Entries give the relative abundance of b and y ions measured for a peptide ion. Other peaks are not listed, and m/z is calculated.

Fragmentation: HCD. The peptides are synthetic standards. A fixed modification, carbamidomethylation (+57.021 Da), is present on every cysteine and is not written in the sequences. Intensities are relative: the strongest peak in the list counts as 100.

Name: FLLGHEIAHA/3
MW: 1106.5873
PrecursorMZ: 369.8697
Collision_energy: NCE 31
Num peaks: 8
227.114 89 y2
298.151 38 y3
339.172 100 y6^2+
367.683 92 y7^2+
411.235 27 y4
424.225 39 y8^2+
540.278 68 y5
734.358 43 y7

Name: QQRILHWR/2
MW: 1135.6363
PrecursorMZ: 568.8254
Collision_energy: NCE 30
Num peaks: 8
175.119 100 y1
361.198 5 y2
388.730 5 b6^2+
498.257 7 y3
611.341 15 y4
724.425 9 y5
776.453 18 b6
962.532 15 b7

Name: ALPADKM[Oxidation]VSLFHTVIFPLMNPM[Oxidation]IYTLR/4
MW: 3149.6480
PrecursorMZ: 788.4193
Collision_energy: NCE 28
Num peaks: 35
175.119 12 y1
185.128 7 b2
288.203 3 y2
353.218 2 b4
389.251 7 y3
455.247 100 y7^2+
512.268 11 y8^2+
552.314 21 y4
663.847 4 b12^2+
665.398 28 y5
682.857 3 y11^2+
714.371 13 b13^2+
763.905 14 b14^2+
780.415 10 b21^3+
803.434 5 y20^3+
812.433 11 y6
812.933 3 y13^2+
820.447 36 b15^2+
842.444 3 b8
862.467 4 y14^2+
893.982 55 b16^2+
909.486 52 y7
929.476 2 b9
933.486 2 y23^3+
942.508 5 b17^2+
981.521 4 y16^2+
989.516 3 y25^3+
999.050 28 b18^2+
1023.529 18 y8
1042.560 4 b10
1064.570 8 b19^2+
1121.592 11 b20^2+
1154.570 8 y9
1189.629 3 b11
1204.647 3 y20^2+

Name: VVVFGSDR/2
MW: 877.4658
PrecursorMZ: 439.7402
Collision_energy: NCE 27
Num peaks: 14
175.119 8 y1
199.144 81 b2
290.146 1 y2
291.138 3 y5^2+
298.213 13 b3
340.672 7 y6^2+
377.178 2 y3
390.206 1 y7^2+
434.199 43 y4
445.281 1 b4
502.302 1 b5
581.268 70 y5
680.336 100 y6
779.405 7 y7

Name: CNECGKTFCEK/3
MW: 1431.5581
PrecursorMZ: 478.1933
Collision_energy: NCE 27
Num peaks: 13
147.113 46 y1
275.081 23 b2
276.155 6 y2
342.655 8 y5^2+
404.123 21 b3
435.213 43 y7^2+
436.186 32 y3
515.228 70 y8^2+
579.750 89 y9^2+
583.254 38 y4
636.771 100 y10^2+
684.302 76 y5
869.419 9 y7